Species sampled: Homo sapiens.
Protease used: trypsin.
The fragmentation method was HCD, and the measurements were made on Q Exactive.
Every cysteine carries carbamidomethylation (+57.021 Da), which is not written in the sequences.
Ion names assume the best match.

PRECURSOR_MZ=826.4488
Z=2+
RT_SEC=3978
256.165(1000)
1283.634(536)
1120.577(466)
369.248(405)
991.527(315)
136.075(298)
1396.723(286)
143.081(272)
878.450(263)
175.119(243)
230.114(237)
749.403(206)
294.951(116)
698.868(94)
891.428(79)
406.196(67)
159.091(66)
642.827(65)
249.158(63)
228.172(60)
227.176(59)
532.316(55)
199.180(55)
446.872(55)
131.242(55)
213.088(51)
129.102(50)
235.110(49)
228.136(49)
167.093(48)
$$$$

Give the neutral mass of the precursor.
It comes to 1650.883 Da, via (m/z − 1.00728) × 2.

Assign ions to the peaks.
- 175.119: y1
- 749.403: y6
- 878.450: y7
- 991.527: y8
- 1120.577: y9
- 1283.634: y10
- 1396.723: y11
- 698.868: y11++
- 143.081: b1
- 256.165: b2
- 369.248: b3
- 532.316: b4
- 228.172: a2
- 199.180: internal-IL-CO
- 227.176: internal-IL
- 406.196: internal-LYE
- 136.075: immonium Y

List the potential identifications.
[+43.0058]-VILYELENFQGKR
Confidence in the match: high, 85%
Also possible: none